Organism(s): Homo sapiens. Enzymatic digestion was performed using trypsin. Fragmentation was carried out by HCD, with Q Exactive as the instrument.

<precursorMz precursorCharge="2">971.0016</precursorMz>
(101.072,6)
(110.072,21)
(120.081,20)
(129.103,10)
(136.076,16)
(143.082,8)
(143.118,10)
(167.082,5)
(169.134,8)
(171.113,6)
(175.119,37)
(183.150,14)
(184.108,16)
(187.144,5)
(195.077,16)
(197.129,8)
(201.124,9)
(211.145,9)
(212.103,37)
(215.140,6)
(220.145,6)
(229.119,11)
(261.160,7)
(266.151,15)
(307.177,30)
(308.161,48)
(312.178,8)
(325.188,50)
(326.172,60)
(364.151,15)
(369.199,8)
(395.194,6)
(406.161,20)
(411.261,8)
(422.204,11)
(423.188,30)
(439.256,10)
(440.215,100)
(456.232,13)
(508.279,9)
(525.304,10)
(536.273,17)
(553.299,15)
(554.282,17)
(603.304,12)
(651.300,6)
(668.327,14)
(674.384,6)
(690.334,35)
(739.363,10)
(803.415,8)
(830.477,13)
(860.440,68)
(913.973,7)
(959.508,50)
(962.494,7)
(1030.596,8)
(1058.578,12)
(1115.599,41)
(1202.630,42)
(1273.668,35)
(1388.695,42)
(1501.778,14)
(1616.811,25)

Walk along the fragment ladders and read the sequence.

The 2+ precursor ion, m/z 971.0016, has neutral mass 1939.989 Da.

We read the y series from the C-terminus, starting from water plus a proton (19.018):
y1 175.119: +156.101 = R
y2 312.178: +137.059 = H
y3 369.199: +57.021 = G
y4 456.232: +87.033 = S
y5 603.304: +147.072 = F
y6 690.334: +87.030 = S
y7 803.415: +113.081 = L/I
y8 860.440: +57.025 = G
y9 959.508: +99.068 = V
y10 1058.578: +99.070 = V
y11 1115.599: +57.021 = G
y12 1202.630: +87.031 = S
y13 1273.668: +71.038 = A
y14 1388.695: +115.027 = D
y15 1501.778: +113.083 = L/I
y16 1616.811: +115.033 = D
What is left from the last y ion to MH+: 324.18 = residues not identified by this step

b-ion series, N-terminus onward, starting at 1.007 (a proton):
b2 212.103: +211.096 = a gap that may be N + P (this step gives no order)
b3 325.188: +113.085 = L/I
b4 440.215: +115.027 = D
b5 553.299: +113.084 = L/I
b6 668.327: +115.028 = D
b7 739.363: +71.036 = A

Result: <gap 211.096>LDLDASGVVGLSFSGHR, incomplete where a mass is shown. L is written for L/I.

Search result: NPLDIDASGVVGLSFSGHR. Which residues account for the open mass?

- NP: calculated 211.096, observed 211.096
Calculated mass 1939.975 Da; observed 1939.989 Da.

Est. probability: 0.90
Ion assignments:
110.07: H immonium
120.08: F immonium
143.12: GL-CO internal
171.11: GL internal
175.12: y1
183.15: PL-CO internal
184.11: a2
195.08: b2-NH3
201.12: LS internal
211.15: PL internal
212.10: b2
229.12: LD internal
307.18: b3-H2O
308.16: b3-NH3
312.18: y2
325.19: b3
326.17: PLD internal
369.20: y3
422.20: b4-H2O
423.19: b4-NH3
439.26: PLDI internal
440.22: b4
456.23: y4
525.30: a5
536.27: b5-NH3
553.30: b5
554.28: PLDID internal
603.30: y5
651.30: b6-NH3
668.33: b6
690.33: y6
739.36: b7
803.42: y7
860.44: y8
913.97: y18(2+)
959.51: y9
1058.58: y10
1115.60: y11
1202.63: y12
1273.67: y13
1388.70: y14
1501.78: y15
1616.81: y16